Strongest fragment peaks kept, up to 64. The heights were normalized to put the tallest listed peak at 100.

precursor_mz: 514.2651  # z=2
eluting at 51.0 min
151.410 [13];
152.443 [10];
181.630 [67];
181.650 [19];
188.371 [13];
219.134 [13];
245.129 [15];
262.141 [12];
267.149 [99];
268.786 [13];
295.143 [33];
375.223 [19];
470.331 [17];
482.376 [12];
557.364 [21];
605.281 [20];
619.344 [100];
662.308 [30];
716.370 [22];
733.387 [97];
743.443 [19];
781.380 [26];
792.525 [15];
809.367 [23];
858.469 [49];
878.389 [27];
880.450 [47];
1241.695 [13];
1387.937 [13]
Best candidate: FFNPFIDK
Assignment confidence: 99%
Other possibilities: -
Modified residues: none
Chemical formula: C52H70N10O12
Theoretical neutral mass: 1026.5175 Da
Matched intensity: 48%
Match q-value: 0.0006
From protein: Protein phosphatase 2C homolog 4 (PTC4, P38089)
Protein positions: 63-70
Protein's organism: Saccharomyces cerevisiae
Residues whose order the peaks leave open: P4-F5, D7-K8
Annotation: [(245.129, "internal PF"), (262.141, "y2"), (267.149, "a2"), (295.143, "b2"), (375.223, "y3"), (619.344, "y5"), (733.387, "y6"), (880.450, "y7")]

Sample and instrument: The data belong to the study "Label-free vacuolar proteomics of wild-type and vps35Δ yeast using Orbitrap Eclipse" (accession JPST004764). organism=Saccharomyces cerevisiae. Sample details: strain: BY4741; material: isolated vacuoles; genotype: wild type; time: stationary phase. For digestion, trypsin was used. Instrument: Orbitrap Eclipse (fragmentation by HCD).